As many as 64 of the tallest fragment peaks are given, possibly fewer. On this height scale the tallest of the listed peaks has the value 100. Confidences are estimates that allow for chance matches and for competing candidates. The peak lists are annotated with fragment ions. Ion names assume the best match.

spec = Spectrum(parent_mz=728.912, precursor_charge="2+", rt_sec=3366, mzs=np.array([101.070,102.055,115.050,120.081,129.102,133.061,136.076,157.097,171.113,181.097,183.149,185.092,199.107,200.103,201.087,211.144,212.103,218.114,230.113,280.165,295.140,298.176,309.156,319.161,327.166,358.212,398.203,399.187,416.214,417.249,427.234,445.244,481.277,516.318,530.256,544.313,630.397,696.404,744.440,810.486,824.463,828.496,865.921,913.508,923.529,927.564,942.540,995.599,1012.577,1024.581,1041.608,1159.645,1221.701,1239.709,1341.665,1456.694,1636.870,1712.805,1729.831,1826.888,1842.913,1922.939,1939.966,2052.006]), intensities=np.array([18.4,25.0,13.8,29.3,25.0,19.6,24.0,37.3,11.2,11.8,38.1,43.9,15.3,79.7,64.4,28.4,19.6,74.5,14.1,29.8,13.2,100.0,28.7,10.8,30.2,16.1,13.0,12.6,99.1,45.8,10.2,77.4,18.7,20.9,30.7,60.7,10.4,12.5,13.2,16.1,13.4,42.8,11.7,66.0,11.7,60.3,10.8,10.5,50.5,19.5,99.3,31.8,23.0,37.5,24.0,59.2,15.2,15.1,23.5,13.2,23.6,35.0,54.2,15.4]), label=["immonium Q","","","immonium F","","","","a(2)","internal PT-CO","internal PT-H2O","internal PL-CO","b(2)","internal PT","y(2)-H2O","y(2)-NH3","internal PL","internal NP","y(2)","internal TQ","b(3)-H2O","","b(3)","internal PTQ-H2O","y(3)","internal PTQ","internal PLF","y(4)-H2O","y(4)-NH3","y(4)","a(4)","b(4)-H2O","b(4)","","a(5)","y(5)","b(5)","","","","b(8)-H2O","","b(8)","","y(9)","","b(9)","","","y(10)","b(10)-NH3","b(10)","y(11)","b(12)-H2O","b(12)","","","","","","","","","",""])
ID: SPLFVGKVVNPTQA
How sure: confident, 99%
Chemical formula: C67H109N17O19 | Explained intensity: 75% | Cleavages seen: 9 of 13 | Protein match: Alpha-1-antiproteinase (SERPINA1, P34955) | Residues: 403-416 | Species: Bos taurus

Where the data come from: The study covers Homo sapiens and Human immunodeficiency virus 1. The sample: strain: CD4.221-C*12:02; material: B lymphoblastoid cells; treatment: HIV-1 NL4-3 PolV472A infection; genotype: virus Pol V472A mutant; time: 3 days post infection; extract: HLA class I peptides (W6/32 immunoprecipitation); fraction: odd fraction pool. Protease treatment was omitted before the peptides were measured. MS/MS acquired on Q Exactive HF.